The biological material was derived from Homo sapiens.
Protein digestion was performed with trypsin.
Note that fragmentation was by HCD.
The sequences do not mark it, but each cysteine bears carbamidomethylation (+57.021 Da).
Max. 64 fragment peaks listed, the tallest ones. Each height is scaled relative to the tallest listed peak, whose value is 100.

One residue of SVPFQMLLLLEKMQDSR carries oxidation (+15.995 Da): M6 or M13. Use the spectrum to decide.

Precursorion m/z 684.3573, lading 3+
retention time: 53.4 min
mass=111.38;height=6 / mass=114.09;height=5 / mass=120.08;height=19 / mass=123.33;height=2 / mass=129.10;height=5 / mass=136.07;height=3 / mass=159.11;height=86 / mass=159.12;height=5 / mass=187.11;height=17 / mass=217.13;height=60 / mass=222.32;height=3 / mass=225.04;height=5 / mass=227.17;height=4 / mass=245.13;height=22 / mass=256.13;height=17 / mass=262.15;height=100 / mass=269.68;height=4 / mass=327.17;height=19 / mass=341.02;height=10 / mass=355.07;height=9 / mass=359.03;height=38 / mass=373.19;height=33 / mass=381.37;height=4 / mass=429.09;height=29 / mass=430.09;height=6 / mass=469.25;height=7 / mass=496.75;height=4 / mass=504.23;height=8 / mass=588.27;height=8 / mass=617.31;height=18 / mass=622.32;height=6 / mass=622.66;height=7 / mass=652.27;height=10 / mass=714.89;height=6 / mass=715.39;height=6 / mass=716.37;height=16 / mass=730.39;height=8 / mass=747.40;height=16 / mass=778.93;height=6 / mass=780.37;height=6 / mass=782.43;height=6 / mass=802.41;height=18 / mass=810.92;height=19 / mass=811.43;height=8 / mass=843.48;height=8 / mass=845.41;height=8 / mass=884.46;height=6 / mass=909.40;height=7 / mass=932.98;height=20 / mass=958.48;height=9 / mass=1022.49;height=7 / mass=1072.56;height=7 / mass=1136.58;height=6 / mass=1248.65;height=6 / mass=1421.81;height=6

Putting the modification on M13 matches y5 at 652.27, y7 at 909.40 and y8 at 1022.49; putting it on M6 does not. The modification is located at M13, i.e. SVPFQMLLLLEKM[+15.9949]QDSR.

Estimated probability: 99%
Identified fragments:
immonium F 120.08
a2 159.11
b2 187.11
int. LL 227.17
y2-17 245.13
y2 262.15
int. PFQ 373.19
int. PFQM 504.23
y5-64 588.27
int. PFQML 617.31
y15^3 622.32
y15^3+i 622.66
y5 652.27
y6-64 716.37
int. PFQMLL 730.39
y13-64^2 778.93
y6 780.37
y13-17^2 802.41
y13^2 810.92
y7-64 845.41
y14^2 884.46
y7 909.40
y15^2 932.98
y8 1022.49
y10 1248.65